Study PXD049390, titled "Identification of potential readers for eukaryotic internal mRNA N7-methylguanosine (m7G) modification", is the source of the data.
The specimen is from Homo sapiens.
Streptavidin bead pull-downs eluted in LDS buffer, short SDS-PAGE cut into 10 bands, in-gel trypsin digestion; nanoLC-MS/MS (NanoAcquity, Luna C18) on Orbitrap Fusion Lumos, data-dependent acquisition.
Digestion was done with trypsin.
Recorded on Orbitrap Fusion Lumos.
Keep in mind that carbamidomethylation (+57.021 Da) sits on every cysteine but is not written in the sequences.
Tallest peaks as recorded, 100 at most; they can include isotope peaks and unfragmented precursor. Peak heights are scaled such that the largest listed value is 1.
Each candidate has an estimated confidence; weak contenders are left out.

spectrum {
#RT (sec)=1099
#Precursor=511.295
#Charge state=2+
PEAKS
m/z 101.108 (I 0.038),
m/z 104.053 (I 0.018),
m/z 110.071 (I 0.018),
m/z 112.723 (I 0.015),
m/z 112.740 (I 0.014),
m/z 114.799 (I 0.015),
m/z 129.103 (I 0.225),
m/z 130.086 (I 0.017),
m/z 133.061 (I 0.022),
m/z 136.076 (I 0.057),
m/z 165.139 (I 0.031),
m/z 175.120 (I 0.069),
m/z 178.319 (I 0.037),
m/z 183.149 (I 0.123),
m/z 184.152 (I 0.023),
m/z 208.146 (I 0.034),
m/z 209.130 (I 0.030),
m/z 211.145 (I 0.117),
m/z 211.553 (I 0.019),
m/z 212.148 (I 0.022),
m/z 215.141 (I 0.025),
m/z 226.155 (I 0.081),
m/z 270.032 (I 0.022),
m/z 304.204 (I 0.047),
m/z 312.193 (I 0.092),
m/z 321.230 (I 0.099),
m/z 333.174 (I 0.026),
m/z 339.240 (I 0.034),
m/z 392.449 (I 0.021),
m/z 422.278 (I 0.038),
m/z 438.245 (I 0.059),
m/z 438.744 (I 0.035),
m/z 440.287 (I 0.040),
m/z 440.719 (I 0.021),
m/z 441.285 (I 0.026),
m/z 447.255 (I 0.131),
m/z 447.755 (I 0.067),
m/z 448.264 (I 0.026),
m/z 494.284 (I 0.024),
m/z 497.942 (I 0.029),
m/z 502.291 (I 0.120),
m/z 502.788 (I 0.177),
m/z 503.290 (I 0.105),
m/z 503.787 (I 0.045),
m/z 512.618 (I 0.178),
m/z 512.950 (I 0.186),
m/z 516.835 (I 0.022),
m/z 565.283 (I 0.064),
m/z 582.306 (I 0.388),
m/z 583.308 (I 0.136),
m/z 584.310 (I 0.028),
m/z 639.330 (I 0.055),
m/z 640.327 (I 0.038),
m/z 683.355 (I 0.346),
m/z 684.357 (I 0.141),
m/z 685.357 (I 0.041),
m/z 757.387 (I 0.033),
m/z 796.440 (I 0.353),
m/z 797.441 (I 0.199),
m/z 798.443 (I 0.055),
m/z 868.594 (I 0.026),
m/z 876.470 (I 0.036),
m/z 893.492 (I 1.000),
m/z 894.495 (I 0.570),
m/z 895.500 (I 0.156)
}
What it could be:
- KPLTPYFR (99%)
Mods: none
Matched intensity: 81%
Bonds covered: 5 of 7
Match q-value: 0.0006
Measured neutral mass: 1020.575 Da
Fragment ions: a1 = 101.108 | Y immonium = 136.076 | y1 = 175.120 | int(PL-CO) = 183.149 | int(PL-CO) isotope = 184.152 | b2-H2O = 208.146 | b2-NH3 = 209.130 | int(PL) = 211.145 | int(PL) isotope = 212.148 | int(LT) = 215.141 | b2 = 226.155 | int(PLT) = 312.193 | b3-H2O = 321.230 | y5-H2O 2+ = 333.174 | b3 = 339.240 | b4-H2O = 422.278 | y7-H2O 2+ = 438.245 | y7-H2O 2+ isotope = 438.744 | b4 = 440.287 | y7 2+ = 447.255 | y7 2+ isotope = 447.755 | precursor-H2O 2+ = 502.291 | precursor-NH3 2+ = 502.788 | precursor-NH3 2+ isotope = 503.290 | precursor-NH3 2+ 2nd isotope = 503.787 | y4-NH3 = 565.283 | y4 = 582.306 | y4 isotope = 583.308 | y4 2nd isotope = 584.310 | y5 = 683.355 | y5 isotope = 684.357 | y5 2nd isotope = 685.357 | y6 = 796.440 | y6 isotope = 797.441 | y6 2nd isotope = 798.443 | y7-NH3 = 876.470 | y7 = 893.492 | y7 isotope = 894.495 | y7 2nd isotope = 895.500